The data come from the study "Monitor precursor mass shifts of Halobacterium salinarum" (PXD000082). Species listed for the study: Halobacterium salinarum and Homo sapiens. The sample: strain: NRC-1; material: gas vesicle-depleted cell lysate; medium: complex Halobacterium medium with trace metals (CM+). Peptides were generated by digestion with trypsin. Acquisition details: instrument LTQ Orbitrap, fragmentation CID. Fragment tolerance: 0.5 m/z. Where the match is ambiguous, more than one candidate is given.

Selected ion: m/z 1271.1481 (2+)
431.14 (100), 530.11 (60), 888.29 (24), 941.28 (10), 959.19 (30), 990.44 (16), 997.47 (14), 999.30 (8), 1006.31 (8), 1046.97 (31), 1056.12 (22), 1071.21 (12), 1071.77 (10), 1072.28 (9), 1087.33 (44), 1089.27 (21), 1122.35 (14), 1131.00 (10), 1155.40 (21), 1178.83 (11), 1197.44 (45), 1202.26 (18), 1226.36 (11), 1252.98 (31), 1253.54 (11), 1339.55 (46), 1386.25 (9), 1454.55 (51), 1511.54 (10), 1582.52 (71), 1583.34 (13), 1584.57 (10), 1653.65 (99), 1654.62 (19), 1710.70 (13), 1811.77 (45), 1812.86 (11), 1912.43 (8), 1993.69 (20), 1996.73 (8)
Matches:
#1 AIITKPETATEALDGAAGTTVVPADE - 99%
Modifications: none
Mass error: -1.6 ppm
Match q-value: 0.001
Measured neutral mass: 2540.282 Da
Order not shown by the fragments: A1-I2, K5-E11, A12-L13, T20-V21, P23-D25
Peak annotations:
431.14 y4
530.11 y5
888.29 y9
941.28 y10-H2O
959.19 y10
997.47 b21-H2O++
1006.31 b21++
1056.12 b22++
1071.77 y22++
1087.33 y12
1122.35 y23++
1131.00 b24-H2O++
1155.40 b11
1178.83 y24++
1197.44 b25++
1202.26 y13
1226.36 b12 or y25-H2O++
1339.55 b13
1454.55 b14
1511.54 b15
1582.52 b16
1583.34 b16 isotope
1653.65 b17
1654.62 b17 isotope
1710.70 b18
1811.77 b19
1812.86 b19 isotope
1996.73 y21-H2O